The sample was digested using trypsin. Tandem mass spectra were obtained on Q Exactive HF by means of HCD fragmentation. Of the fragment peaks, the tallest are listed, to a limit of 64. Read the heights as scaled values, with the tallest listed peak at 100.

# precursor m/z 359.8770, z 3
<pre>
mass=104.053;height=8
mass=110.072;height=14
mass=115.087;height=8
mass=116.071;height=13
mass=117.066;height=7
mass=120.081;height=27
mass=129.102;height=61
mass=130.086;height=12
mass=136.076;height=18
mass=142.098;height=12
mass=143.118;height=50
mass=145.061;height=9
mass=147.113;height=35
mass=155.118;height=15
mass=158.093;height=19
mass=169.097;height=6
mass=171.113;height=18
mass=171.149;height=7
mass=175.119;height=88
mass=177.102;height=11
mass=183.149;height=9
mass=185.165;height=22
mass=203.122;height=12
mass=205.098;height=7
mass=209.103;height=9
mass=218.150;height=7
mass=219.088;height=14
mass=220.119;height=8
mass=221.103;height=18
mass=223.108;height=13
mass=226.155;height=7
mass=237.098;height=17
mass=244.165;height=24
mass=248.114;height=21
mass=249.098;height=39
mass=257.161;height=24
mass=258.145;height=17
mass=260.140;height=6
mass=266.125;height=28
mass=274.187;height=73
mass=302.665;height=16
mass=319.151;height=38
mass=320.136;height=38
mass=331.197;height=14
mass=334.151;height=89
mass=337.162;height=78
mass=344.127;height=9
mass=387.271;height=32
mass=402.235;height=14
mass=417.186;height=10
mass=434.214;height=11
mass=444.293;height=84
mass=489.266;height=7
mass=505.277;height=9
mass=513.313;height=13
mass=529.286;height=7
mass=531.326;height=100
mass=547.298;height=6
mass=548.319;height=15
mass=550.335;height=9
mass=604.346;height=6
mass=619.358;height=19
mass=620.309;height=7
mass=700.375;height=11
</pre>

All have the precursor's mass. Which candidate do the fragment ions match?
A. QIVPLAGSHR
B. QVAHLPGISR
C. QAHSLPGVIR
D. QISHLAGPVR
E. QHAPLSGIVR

E: QHAPLSGIVR. Matched b and y ion counts: 1 for A, 1 for B, 4 for C, 2 for D and 9 for E.

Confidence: almost certain, 99%
Matched peaks:
531.326 → y5
175.119 → y1
444.293 → y4
337.162 → b3
274.187 → y2
143.118 → int. GI-CO
249.098 → b2-NH3
320.136 → b3-NH3
319.151 → b3-H2O
387.271 → y3
266.125 → b2
257.161 → y2-NH3
248.114 → b2-H2O
158.093 → y1-NH3
171.113 → int. GI
258.145 → int. LSG
110.072 → Imm-H
513.313 → y5-H2O
434.214 → b4
417.186 → b4-NH3
209.103 → int. HA
145.061 → int. SG
529.286 → b5-H2O
117.066 → int. SG-CO
547.298 → b5
169.097 → int. AP